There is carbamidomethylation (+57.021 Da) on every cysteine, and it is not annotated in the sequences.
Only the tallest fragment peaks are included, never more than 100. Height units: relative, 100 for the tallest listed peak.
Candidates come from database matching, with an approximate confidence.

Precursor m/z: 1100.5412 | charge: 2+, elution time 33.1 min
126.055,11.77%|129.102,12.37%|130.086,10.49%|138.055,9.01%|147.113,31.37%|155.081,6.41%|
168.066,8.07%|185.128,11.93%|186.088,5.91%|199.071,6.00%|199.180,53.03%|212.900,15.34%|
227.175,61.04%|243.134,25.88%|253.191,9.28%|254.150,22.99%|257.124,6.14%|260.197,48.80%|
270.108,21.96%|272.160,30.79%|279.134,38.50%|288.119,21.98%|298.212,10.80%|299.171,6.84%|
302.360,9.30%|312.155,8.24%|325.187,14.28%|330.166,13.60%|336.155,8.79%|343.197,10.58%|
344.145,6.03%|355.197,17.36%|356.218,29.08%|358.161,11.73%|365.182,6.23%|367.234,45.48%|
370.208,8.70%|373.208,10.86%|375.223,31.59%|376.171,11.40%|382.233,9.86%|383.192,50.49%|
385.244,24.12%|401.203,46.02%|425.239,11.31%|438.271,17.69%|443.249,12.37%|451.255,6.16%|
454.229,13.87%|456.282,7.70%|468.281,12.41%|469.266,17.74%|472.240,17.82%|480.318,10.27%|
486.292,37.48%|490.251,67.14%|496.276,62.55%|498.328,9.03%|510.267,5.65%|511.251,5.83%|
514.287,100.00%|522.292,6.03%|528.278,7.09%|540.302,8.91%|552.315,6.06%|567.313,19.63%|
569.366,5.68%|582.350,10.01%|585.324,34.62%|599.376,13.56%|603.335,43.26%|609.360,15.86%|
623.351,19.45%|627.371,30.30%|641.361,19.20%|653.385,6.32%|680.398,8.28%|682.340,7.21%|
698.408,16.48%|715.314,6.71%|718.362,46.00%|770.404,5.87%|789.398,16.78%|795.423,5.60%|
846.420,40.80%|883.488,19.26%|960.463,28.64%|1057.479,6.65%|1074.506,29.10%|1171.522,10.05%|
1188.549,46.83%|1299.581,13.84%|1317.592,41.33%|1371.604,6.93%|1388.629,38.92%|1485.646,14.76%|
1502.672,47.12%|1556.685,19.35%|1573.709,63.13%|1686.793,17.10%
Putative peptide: LLESAIANAENNNGADIDDLK [99%]
Mods: none
Molecular formula: C91H150N26O37
Calculated mass: 2199.0655 Da
Error: +1.1 ppm
Cleavages seen: 19 of 20
Protein: Large ribosomal subunit protein uL22 (rplV, Q5ZYN8)
Residues: 51-71
Observed mass: 2199.068 Da
Order not shown by the fragments: none
Ions assigned: 147.113 is y1, 260.197 is y2, 375.223 is y3, 490.251 is y4, 603.335 is y5, 718.362 is y6, 789.398 is y7, 846.420 is y8, 960.463 is y9, 1074.506 is y10, 1188.549 is y11, 1317.592 is y12, 1388.629 is y13, 1502.672 is y14, 1573.709 is y15, 1686.793 is y16, 227.175 is b2, 356.218 is b3, 443.249 is b4, 514.287 is b5, 627.371 is b6, 698.408 is b7, 883.488 is b9, 129.102 is y1-H2O, 130.086 is y1-NH3, 472.240 is y4-H2O, 585.324 is y5-H2O, 1057.479 is y10-NH3, 1171.522 is y11-NH3, 1299.581 is y12-H2O, 1371.604 is y13-NH3, 1485.646 is y14-NH3, 1556.685 is y15-NH3, 425.239 is b4-H2O, 496.276 is b5-H2O, 609.360 is b6-H2O, 680.398 is b7-H2O, 795.423 is b8-NH3, 199.180 is a2, 486.292 is a5, 599.376 is a6, 185.128 is int. AI, 186.088 is int. AN, 243.134 is int. LE, 254.150 is int. SAI-H2O, 257.124 is int. ANA, 270.108 is int. ESA-H2O, 272.160 is int. SAI, 288.119 is int. ESA, 299.171 is int. IAN, 312.155 is int. LES-H2O, 330.166 is int. LES, 343.197 is int. SAIA, 344.145 is int. DID, 370.208 is int. AIAN, 401.203 is int. LESA

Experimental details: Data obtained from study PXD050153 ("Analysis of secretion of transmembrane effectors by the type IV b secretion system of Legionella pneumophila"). The sample was prepared from Legionella pneumophila. The protease used was trypsin. Fragment spectra were generated by HCD and measured on Q Exactive.